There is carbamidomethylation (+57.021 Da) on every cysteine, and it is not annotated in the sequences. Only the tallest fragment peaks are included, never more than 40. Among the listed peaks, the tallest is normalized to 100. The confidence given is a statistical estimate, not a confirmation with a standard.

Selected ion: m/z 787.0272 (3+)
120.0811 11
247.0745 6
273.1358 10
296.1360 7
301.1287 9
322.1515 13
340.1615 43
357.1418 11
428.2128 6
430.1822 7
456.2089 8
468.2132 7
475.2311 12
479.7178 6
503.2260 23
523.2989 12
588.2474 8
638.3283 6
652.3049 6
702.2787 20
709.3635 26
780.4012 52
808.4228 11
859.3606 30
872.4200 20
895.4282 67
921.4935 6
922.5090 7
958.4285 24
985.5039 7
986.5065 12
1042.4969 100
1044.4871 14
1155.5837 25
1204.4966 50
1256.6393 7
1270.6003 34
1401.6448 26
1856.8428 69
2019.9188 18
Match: TTHYPSGDVMDIFDAADRYGK (0.99)
Formula: C103H151N27O35S; Mass error: +0.5 ppm; Share of listed intensity explained: 84%; From protein: Cytoplasmic aconitate hydratase (LOC113491646, A0A7E5V8A9); Protein positions: 745-765; Protein's organism: Trichoplusia ni; Observed mass: 2358.060 Da
Explained peaks:
1042.4969,y9
1856.8428,y17
895.4282,y8
780.4012,y7
1204.4966,b11
340.1615,b3
1270.6003,y11
859.3606,b8
709.3635,y6
1401.6448,y12
1155.5837,y10
958.4285,b9
503.2260,b4
2019.9188,y18
322.1515,b3-H2O
475.2311,a4
523.2989,y4
120.0811,Imm-F
357.1418,int(PSGD)
273.1358,int(HY-CO)
301.1287,int(HY)
456.2089,int(PSGDV)
430.1822,b8 2+
247.0745,int(MD)
638.3283,y5
479.7178,b9 2+

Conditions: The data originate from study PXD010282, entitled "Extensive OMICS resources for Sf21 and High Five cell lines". The study covers Spodoptera frugiperda and Trichoplusia ni. Recorded for this sample: strain: High Five; material: cells; extract: tryptic peptides, high pH reversed-phase prefractionated; method: MaxQuant Andromeda peak list, HCD FTMS. Peptides were generated by digestion with trypsin. Charge deconvolution was applied to those fragments whose charge was readable.